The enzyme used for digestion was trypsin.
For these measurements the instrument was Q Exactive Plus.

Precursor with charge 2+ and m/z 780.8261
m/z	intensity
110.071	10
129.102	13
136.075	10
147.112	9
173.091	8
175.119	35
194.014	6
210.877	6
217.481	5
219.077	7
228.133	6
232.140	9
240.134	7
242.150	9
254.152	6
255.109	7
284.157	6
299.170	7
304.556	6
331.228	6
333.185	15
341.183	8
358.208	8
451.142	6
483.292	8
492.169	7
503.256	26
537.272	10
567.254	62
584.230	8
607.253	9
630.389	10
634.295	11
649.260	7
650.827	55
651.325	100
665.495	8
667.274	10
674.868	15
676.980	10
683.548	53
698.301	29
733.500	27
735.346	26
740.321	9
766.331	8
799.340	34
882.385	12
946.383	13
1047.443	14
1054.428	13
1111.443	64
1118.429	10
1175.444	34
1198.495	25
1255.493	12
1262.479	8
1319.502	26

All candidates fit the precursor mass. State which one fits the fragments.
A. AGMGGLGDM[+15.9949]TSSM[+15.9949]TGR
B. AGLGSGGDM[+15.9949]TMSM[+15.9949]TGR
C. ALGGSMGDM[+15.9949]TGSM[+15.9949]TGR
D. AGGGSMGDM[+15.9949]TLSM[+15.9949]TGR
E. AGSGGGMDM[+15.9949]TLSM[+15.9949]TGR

Answer: B

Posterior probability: 0.95
Annotated peaks:
| m/z | ion |
|---|---|
| 1111.44 | y11-64 |
| 567.25 | y5 |
| 175.12 | y1 |
| 1175.44 | y11 |
| 799.34 | y7 |
| 698.30 | y6 |
| 1319.50 | y13 |
| 503.26 | y5-64 |
| 735.35 | y7-64 |
| 333.19 | y3 |
| 1054.43 | y10-64 |
| 946.38 | y8 |
| 882.39 | y8-64 |
| 634.30 | y6-64 |
| 1118.43 | y10 |
| 232.14 | y2 |
| 242.15 | b3 |
| 1262.48 | y12 |
| 299.17 | b4 |
| 228.13 | internal GLG |